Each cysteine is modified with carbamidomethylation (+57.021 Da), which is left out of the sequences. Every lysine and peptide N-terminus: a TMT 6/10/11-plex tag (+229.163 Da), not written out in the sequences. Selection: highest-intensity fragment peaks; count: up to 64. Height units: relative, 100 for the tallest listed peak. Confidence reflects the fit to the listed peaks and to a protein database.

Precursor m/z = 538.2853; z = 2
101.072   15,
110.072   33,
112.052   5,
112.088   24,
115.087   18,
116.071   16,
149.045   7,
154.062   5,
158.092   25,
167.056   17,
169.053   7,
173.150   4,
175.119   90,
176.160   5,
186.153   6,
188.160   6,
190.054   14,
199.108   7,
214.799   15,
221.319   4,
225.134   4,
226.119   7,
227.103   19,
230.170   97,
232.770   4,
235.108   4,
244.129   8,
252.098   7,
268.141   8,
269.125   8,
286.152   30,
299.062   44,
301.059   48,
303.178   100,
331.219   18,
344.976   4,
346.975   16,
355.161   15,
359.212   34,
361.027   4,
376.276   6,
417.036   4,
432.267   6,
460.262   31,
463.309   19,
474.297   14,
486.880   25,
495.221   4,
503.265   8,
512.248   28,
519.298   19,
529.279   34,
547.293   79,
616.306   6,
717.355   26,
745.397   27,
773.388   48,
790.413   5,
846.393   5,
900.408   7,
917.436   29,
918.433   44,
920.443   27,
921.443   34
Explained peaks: 175.119 y(1) +R, 303.178 y(2) +Q, 529.279 y(4) +PE, 616.306 y(5) +S, 717.355 y(6) +T, 359.212 b(1) +E, 460.262 b(2) +T, 547.293 b(3) +S, 773.388 b(5) +PE, 158.092 y(1)-NH3, 286.152 y(2)-NH3, 512.248 y(4)-NH3, 331.219 a(1), 432.267 a(2), 519.298 a(3), 745.397 a(5), 199.108 int PE-CO, 227.103 int PE, 355.161 int PEQ, 101.072 immonium Q, 112.088 immonium R-NH3, 230.170 tag ion
Assignment: ETSPEQR
Certainty: good, 95%
Modifications: only the fixed ones
Mass error: +4.8 ppm
Cleavages seen: 5 of 6
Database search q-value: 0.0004
Protein's organism: Mus musculus
Precursor neutral mass: 1074.556 Da
Residues the ladder does not order: P4-E5

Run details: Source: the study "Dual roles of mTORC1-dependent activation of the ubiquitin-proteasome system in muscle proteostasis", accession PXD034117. The sample comes from Mus musculus. Conditions of this sample: material: skeletal muscle. Proteins were digested with trypsin. These spectra were measured on Q Exactive HF.